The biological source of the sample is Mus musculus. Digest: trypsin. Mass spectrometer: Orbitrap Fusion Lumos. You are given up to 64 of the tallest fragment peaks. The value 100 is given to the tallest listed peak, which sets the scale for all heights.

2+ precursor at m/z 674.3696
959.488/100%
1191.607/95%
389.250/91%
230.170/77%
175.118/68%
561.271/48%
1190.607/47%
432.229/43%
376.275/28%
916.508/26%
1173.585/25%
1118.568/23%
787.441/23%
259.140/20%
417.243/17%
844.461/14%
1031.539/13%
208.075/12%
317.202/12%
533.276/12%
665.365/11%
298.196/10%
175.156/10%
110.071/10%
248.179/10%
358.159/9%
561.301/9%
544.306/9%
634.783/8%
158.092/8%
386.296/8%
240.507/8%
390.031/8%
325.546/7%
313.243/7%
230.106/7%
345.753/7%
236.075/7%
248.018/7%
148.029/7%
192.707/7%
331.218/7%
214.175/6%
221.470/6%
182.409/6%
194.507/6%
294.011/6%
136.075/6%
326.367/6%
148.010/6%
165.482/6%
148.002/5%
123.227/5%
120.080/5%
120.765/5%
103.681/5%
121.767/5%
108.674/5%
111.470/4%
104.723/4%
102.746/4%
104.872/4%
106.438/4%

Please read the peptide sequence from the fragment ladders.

Precursor (2+) at m/z 674.3696: neutral mass 1346.725 Da.

Starting from water plus a proton (19.018), the y series reads from the C-terminus:
y1 175.118: +156.100 = R
y3 389.250: +214.132 = possibly L/I + T (order not shown)
y5 561.301: +172.051 = possibly D + G (order not shown)
y(n) 916.508: +355.207 = a stretch that the mass alone does not identify
y(n) 1031.539: +115.031 = D
Delta mass, final y ion to intact peptide (MH+): 316.19 = S with the terminal +229.16

We read the b series from the N-terminus, starting from a proton (1.007):
b1 317.202: +316.195 = S with the terminal +229.16
b2 432.229: +115.027 = D
b3 561.271: +129.042 = E
b5 787.441: +226.170 = a gap consistent with L/I + L/I
b6 844.461: +57.020 = G
b7 959.488: +115.027 = D
From the last b ion to the whole peptide (MH+ - H2O): 370.23 = a stretch that the mass alone does not identify

Reading, N- to C-terminus: [+229.1629]-SDE{226.170}GD{214.132}R (unresolved stretches are given as masses).

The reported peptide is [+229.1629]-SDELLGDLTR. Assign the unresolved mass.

The gap of 226.170 is LL, calculated 226.168.
The gap of 214.132 is LT, calculated 214.132.
The peptide's calculated mass is 1346.724 Da.

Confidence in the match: 99%
Peak labels: y1 +R (175.12); y3 +LT (389.25); y5 +GD (561.30); y8 +ELL (916.51); y9 +D (1031.54); b1 +[+229.1629]-S (317.20); b2 +D (432.23); b3 +E (561.27); b5 +LL (787.44); b6 +G (844.46); b7 +D (959.49); y1-NH3 (158.09); y2-NH3 (259.14); a3 (533.28); precursor-H2O(2+) (665.37); int(DEL) (358.16); tag ion (230.17)